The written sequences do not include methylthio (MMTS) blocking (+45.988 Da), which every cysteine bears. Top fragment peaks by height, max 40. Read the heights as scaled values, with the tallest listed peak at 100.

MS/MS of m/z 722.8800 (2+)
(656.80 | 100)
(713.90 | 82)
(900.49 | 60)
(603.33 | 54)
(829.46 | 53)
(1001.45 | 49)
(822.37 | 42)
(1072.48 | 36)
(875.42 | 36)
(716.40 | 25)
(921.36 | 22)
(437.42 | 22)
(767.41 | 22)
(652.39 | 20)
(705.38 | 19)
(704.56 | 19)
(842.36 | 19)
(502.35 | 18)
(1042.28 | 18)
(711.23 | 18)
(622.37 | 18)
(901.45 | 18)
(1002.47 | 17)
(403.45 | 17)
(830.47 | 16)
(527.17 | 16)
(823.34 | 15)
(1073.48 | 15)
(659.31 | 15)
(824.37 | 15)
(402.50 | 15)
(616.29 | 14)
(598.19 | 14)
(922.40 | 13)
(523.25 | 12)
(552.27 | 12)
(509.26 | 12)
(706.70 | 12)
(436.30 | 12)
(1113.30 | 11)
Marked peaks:
502.35	y5
603.33	y6
716.40	y7
829.46	y8
900.49	y9
1001.45	y10
1072.48	y11
616.29	b7
842.36	b9
527.17	b6-H2O
598.19	b7-H2O
711.23	b8-H2O
713.90	precursor-H2O++
830.47	y8 13C
901.45	y9 13C
1002.47	y10 13C
1073.48	y11 13C
Match: AN[+0.9840]GEATALLTVANAK, probability 0.95
Modifications: deamidation on N2
Molecular formula: C61H105N17O23
Cleavages seen: 7 of 14
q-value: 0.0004
Source protein: Band 7 domain-containing protein (BEMITA_LOCUS877, A0A9P0EXP3)
Residues: 249-263
Stretches of unproven order: A1-E4, V11-K15

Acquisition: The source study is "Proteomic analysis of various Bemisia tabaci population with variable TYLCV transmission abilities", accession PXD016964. The sample was obtained from Bemisia tabaci. Sample conditions: material: whole adult insects; medium: cotton seedlings. Protease for the digest: trypsin. Instrument of acquisition: LTQ Orbitrap Velos. Expect fragment mass errors of up to 0.5 m/z.